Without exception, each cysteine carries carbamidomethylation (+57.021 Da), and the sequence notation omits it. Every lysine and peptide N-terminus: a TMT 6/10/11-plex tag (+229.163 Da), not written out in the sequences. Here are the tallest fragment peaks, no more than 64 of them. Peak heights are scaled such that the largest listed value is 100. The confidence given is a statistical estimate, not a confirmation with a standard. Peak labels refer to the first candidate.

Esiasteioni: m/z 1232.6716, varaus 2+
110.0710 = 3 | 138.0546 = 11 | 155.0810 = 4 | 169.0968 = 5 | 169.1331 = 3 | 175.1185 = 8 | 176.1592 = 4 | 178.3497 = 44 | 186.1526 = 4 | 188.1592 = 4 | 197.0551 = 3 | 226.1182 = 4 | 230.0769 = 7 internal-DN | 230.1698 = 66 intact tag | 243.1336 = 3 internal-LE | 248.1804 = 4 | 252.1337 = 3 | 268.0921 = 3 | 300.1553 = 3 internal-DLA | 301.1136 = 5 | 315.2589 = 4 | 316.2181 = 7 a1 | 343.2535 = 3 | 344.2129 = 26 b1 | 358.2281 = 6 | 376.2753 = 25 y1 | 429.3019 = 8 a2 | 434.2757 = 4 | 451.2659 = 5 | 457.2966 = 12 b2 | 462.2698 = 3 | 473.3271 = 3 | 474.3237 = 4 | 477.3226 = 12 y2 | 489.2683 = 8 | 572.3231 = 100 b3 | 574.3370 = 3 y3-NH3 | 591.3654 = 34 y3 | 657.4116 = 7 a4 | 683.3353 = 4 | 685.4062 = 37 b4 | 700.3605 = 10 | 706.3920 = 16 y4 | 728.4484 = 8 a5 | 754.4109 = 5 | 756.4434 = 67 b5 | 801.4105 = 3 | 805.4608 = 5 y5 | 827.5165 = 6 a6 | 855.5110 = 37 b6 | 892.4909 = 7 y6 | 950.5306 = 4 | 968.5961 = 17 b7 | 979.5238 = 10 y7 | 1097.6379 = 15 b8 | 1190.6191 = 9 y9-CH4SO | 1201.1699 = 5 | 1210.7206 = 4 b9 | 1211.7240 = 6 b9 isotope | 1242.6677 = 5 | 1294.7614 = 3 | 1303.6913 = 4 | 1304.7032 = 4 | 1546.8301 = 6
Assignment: NLDLAVLELM[Oxidation]QSSVDNTK
Probability: 0.99
Modifications: oxidation on M10; Elemental formula: C100[13C]8H184N24[15N]2O36S; Calculated mass: 2463.3296 Da; Share of listed intensity explained: 73%; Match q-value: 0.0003; Taxon: Homo sapiens; Precursor neutral mass: 2463.329 Da; Stretches of unproven order: M10-Q11

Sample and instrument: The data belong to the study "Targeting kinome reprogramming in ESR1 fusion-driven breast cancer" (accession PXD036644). The study covers Homo sapiens and Mus musculus. Conditions of this sample: material: patient-derived xenograft tumor; clinical group: ER-positive breast cancer; fraction: 04. Cleavage enzyme: trypsin. Recorded with HCD fragmentation (instrument: LTQ Orbitrap).